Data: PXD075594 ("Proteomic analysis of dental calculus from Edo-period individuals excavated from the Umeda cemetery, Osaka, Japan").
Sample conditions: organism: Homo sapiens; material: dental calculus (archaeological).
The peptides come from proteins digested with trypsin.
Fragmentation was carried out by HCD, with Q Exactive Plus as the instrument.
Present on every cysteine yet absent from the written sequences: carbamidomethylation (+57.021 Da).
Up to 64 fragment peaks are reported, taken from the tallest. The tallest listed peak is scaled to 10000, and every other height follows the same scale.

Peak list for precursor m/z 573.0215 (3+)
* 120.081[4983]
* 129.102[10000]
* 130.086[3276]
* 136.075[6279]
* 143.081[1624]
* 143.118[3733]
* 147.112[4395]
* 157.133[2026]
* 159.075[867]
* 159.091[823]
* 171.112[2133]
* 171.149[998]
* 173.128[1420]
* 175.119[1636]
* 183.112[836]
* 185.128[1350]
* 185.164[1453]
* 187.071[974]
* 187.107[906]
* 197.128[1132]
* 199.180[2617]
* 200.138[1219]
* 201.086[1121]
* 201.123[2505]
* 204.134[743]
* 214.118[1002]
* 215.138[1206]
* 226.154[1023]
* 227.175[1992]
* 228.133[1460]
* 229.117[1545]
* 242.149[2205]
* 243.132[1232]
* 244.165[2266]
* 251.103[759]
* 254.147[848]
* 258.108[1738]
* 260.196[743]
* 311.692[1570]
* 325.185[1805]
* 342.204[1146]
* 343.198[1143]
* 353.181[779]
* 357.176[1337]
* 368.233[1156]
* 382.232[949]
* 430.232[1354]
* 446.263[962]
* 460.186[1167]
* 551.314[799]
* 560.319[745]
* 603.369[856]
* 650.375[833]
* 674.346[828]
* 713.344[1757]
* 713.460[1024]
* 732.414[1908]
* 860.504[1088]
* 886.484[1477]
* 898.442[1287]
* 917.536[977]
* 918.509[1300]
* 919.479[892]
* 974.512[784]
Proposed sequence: KRHEVLQLDLLKPK
Estimated probability: 0.90
Could also be: -
Modified residues: none
Calculated mass: 1716.0410 Da
Matched intensity: 25%
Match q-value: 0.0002
Precursor neutral mass: 1716.043 Da
Residues whose order the peaks leave open: K1-E4, L10-K12
Ion assignments: 129.102 y1-H2O, 147.112 y1, 130.086 y1-NH3, 244.165 y2, 713.460 y6, 226.154 y2-H2O, 446.263 b7++, 382.232 b6++, 650.375 b5, 551.314 b4, 560.319 b9++